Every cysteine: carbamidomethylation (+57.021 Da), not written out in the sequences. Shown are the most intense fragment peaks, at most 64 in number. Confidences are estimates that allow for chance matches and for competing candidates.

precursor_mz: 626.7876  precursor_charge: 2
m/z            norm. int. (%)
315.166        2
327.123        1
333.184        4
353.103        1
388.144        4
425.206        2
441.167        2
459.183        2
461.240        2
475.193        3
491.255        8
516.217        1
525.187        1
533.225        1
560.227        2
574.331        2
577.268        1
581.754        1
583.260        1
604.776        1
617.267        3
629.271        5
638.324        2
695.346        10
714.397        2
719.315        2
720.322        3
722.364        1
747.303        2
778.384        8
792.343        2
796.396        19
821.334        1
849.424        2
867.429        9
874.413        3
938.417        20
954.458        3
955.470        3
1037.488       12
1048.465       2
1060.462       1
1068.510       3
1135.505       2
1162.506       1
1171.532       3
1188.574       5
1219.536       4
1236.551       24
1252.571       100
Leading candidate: TNVCGM[Oxidation]IQGTR (prob. 99%)
PTMs: oxidation on M6; Calculated mass: 1251.5700 Da; Mass error: -7.5 ppm; Matched intensity: 53%; Organism: Mus musculus; Measured neutral mass: 1251.561 Da
Interpreted peaks:
- 315.166: b3
- 333.184: y3
- 461.240: y4
- 475.193: b4
- 574.331: y5
- 778.384: y7
- 792.343: b7
- 874.413: y8-CH4SO
- 938.417: y8
- 1037.488: y9
- 1060.462: b10-H2O
- 1252.571: prec

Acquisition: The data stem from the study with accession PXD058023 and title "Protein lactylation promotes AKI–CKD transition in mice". The sample originates from Mus musculus. Experimental condition: material: kidney. Proteins were proteolysed with trypsin. MS/MS acquired on timsTOF Pro. Charge deconvolution was applied to those fragments whose charge was readable.